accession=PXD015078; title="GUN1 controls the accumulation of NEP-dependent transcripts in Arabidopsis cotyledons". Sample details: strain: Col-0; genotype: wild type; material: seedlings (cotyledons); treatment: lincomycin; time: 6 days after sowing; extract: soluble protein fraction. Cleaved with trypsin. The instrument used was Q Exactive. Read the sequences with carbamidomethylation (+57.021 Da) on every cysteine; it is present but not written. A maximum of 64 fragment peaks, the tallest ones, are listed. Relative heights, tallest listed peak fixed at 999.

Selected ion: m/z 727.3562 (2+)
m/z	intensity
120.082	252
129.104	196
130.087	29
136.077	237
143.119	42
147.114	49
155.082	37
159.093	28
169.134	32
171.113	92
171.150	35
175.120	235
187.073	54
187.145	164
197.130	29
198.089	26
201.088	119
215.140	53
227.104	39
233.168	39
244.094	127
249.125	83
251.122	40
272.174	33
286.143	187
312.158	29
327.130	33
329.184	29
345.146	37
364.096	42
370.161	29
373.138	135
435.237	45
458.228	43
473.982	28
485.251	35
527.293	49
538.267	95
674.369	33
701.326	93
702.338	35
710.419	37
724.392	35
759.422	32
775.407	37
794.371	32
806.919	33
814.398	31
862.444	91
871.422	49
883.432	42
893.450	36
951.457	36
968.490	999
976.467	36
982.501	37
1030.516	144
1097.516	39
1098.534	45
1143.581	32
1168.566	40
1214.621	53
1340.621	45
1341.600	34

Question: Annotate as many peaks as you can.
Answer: 175.120 [y1]; 538.267 [y4]; 701.326 [y5]; 814.398 [y6]; 871.422 [y7]; 968.490 [y8]; 1097.516 [y9]; 1168.566 [y10]; 1340.621 [y12]; 171.113 [b2]; 286.143 [b3]; 951.457 [y8-NH3]; 143.119 [a2]; 155.082 [internal-PG]; 187.073 [internal-DA]; 201.088 [internal-AE]; 227.104 [internal-EP]; 244.094 [internal-GDA]; 249.125 [internal-FT]; 373.138 [internal-GDAE]; 120.082 [F immonium]; 136.077 [Y immonium]

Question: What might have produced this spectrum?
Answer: {"IGDAEPGIYFTDR": "99%"}